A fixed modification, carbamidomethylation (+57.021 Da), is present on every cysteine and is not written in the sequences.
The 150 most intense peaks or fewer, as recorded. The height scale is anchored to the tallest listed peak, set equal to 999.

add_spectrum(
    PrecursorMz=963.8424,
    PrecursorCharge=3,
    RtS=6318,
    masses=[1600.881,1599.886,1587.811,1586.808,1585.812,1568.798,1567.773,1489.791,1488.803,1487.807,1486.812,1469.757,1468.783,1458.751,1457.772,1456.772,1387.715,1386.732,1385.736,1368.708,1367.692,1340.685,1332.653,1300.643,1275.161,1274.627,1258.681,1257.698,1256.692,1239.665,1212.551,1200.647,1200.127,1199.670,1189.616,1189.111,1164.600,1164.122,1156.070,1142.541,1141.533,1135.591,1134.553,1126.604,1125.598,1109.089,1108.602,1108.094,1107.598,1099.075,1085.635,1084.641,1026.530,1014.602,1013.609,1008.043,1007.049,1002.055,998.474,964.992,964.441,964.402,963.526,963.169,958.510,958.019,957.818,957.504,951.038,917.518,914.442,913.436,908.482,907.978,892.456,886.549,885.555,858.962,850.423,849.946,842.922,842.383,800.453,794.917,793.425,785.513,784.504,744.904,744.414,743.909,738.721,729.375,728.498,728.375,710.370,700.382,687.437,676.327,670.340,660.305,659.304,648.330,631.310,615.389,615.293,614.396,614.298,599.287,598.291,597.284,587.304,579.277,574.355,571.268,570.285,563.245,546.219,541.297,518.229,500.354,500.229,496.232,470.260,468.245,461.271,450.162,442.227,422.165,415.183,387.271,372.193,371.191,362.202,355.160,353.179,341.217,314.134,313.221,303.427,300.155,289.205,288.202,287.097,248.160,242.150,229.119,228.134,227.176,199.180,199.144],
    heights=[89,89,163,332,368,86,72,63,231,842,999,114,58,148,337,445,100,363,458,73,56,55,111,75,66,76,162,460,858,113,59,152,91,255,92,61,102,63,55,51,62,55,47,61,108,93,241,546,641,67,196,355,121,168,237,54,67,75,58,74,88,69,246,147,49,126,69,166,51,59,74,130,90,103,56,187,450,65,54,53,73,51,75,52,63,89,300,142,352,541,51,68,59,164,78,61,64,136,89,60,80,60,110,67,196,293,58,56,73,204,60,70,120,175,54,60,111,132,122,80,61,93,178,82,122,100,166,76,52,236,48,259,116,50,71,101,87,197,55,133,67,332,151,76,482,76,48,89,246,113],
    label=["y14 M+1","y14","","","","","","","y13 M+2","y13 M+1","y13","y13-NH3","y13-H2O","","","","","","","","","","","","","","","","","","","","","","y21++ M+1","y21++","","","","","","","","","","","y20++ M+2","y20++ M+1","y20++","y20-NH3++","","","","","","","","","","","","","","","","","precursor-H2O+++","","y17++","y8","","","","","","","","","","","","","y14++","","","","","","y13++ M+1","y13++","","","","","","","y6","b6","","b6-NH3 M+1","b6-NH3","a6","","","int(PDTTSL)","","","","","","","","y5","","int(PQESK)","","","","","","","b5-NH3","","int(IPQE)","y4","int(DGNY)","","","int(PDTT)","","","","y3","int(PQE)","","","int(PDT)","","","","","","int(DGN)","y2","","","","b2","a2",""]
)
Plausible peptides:
1. LLDGNYPDTTSLIPQESKTEIIVNTK (0.90)
Modified residues: none | Elemental formula: C127H209N31O45 | Explained intensity: 32% | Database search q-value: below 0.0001 | Species: Bacillus atrophaeus | Order not fixed by the main ion series: D3-N5, P7-T9, T10-L12, P14-K18, T19-E20, T25-K26
Probable co-eluting peptide: VAAVEAEGDAQTGINIVLR [z=2] - 242.150 is b3 | 288.202 is y2 | 341.217 is b4 | 387.271 is y3 | 470.260 is b5 | 500.354 is y4 | 541.297 is b6 | 614.396 is y5 | 670.340 is b7 | 784.504 is y7 | 842.383 is b9 | 885.555 is y8 | 1013.609 is y9 | 1084.641 is y10 | 1199.670 is y11 | 1256.692 is y12 | 1385.736 is y13 | 1456.772 is y14 | 1585.812 is y15

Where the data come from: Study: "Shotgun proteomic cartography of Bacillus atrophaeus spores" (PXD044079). Biological source: Bacillus atrophaeus ATCC 9372. The sample: strain: ATCC 9372; material: spores; extract: SDS-PAGE single band, trypsin digest. Proteolytic enzyme: trypsin. The mass spectrometer was Q Exactive HF.